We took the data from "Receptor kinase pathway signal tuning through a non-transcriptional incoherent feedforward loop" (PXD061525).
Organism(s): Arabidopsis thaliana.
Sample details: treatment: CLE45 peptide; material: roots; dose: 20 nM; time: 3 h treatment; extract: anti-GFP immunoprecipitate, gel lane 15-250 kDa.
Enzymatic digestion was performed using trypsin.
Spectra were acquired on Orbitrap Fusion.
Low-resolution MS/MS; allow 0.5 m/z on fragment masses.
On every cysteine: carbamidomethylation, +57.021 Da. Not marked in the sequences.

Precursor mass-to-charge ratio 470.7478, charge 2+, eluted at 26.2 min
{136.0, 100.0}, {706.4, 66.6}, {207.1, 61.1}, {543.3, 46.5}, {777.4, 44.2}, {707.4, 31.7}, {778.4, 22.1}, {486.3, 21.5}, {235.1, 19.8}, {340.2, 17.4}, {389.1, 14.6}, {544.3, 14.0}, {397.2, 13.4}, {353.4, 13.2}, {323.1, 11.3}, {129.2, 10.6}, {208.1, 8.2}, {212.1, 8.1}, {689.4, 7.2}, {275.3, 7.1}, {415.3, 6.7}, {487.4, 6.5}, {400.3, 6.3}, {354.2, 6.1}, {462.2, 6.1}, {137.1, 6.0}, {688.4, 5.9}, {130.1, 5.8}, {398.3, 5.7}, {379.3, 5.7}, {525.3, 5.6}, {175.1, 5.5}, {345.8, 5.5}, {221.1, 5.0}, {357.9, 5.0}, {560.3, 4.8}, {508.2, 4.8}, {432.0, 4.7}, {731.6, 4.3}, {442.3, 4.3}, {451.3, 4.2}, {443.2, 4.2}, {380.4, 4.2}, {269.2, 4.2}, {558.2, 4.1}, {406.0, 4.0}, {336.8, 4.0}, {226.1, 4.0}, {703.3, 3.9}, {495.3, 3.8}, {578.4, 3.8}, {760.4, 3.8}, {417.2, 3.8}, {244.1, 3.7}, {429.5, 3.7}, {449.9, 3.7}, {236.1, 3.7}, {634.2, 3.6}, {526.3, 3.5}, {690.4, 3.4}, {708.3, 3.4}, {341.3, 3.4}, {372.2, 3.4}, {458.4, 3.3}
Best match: YAYGPNKK
Reliability: 99%
Calculated mass: 939.4814 Da; Mass error: -0.4 ppm; Intensity explained: 51%; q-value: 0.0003; Protein: Trifunctional UDP-glucose 4,6-dehydratase/UDP-4-keto-6-deoxy-D-glucose 3,5-epimerase/UDP-4-keto-L-rhamnose-reductase RHM1 (RHM1, Q9SYM5); Protein positions: 661-668; Taxon: Arabidopsis thaliana; Order taken from the database: none
Matched peaks: 706.4 y6; 207.1 a2; 543.3 y5; 777.4 y7; 707.4 y6 M+1; 778.4 y7 M+1; 486.3 y4; 235.1 b2; 389.1 y3; 544.3 y5 M+1; 129.2 y1-H2O; 275.3 y2; 487.4 y4 M+1; 688.4 y6-H2O; 760.4 y7-NH3; 372.2 y3-NH3